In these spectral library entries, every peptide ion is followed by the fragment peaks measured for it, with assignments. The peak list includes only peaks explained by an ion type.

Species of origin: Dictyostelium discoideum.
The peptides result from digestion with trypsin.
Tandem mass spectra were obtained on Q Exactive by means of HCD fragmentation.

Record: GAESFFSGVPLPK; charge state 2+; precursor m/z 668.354
244.167,1.000 [y2+]
120.082,0.679 [imm. F]
454.307,0.621 [y4+]
101.072,0.373 [a2+]
102.056,0.359 [imm. E]
129.103,0.352 [y1-H2O+]
844.496,0.328 [y8+]
129.067,0.327 [b2+]
147.113,0.169 [y1+]
211.145,0.142 [internal PL]
697.428,0.126 [y7+]
258.107,0.117 [b3+]
183.150,0.100 [internal PL-CO]
Chance of being right: 99%

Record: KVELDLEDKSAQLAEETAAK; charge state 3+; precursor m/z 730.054
719.360,1.000 [y7+]
832.445,0.728 [y8+]
942.485,0.699 [b8+]
972.470,0.667 [y18-NH3++]
1118.570,0.616 [y11+]
980.997,0.595 [y18++]
1031.028,0.509 [y19++ iso1]
1031.546,0.472 [y10+]
648.324,0.425 [y6+]
960.503,0.362 [y9+]
201.124,0.361 [y2-NH3+]
289.188,0.343 [y3+]
585.327,0.327 [b5+]
519.281,0.325 [y5+]
1030.526,0.319 [y19++]
218.151,0.314 [y2+]
390.235,0.300 [y4+]
827.449,0.298 [b7+]
802.409,0.270 [y15++]
Chance of being right: 99%

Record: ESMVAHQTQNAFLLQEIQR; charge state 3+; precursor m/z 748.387
786.450,1.000 [y6+]
673.365,0.712 [y5+]
899.534,0.695 [y7+]
1046.604,0.482 [y8+]
545.307,0.366 [y4+]
599.272,0.279 [b11++]
1197.533,0.206 [b11+]
175.120,0.183 [y1+]
416.263,0.166 [y3+]
590.263,0.150 [b11-H2O++]
563.754,0.135 [b10++]
554.748,0.117 [b10-H2O++]
303.179,0.097 [y2+]
330.112,0.095 [b3-H2O+]
783.348,0.090 [b7+]
994.443,0.090 [b9-H2O+]
1180.519,0.081 [b11-NH3+]
656.333,0.079 [y5-NH3+]
655.357,0.078 [y5-H2O+]
242.151,0.075 [internal LQ]
1012.451,0.075 [b9+]
884.401,0.075 [b8+]
1231.693,0.073 [y10+]
258.110,0.072 [internal QE]
1117.641,0.072 [y9+]
1179.521,0.070 [b11-H2O+]
217.083,0.069 [b2+]
286.152,0.067 [y2-NH3+]
765.340,0.067 [b7-H2O+]
266.126,0.063 [internal HQ]
199.072,0.063 [b2-H2O+]
Chance of being right: 99%